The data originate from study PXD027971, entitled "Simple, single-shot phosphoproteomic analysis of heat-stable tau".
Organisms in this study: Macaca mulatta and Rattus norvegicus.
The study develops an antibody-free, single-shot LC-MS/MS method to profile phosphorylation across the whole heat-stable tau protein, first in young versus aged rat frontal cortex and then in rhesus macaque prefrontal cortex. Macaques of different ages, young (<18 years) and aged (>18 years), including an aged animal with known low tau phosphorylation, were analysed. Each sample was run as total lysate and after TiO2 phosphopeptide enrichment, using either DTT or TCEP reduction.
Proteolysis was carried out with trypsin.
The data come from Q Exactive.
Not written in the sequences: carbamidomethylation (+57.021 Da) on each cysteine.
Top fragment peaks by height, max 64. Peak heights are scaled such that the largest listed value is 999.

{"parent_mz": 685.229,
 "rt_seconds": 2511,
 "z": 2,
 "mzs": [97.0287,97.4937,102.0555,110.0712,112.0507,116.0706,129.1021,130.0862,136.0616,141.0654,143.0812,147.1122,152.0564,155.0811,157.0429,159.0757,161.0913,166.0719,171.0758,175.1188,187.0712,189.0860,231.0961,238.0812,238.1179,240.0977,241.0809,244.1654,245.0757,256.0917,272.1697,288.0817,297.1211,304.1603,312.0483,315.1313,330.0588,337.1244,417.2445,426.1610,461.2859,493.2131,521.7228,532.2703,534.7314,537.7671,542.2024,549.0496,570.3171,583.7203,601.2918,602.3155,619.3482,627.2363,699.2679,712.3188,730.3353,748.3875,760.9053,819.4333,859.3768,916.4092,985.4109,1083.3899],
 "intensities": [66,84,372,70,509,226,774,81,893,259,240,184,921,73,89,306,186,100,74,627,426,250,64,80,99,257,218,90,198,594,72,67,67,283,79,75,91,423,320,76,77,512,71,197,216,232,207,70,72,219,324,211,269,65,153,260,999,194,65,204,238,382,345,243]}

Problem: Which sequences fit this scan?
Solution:
1. STS(ph)GEES(ph)DLER, very strong, 99%

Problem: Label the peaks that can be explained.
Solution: imm E at 102.0555; a2 at 161.0913; b2-H2O at 171.0758; y1 at 175.1188; b2 at 189.0860; y2 at 304.1603; b4-H3PO4 at 315.1313; y3 at 417.2445; y4 at 532.2703; y9-H3PO4++ at 542.2024; y5-H3PO4 at 601.2918; y5 at 699.2679; y6-H3PO4 at 730.3353; y7-H3PO4 at 859.3768; y9-H3PO4 at 1083.3899

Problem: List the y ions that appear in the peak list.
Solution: y1, y2, y3, y4 and y5.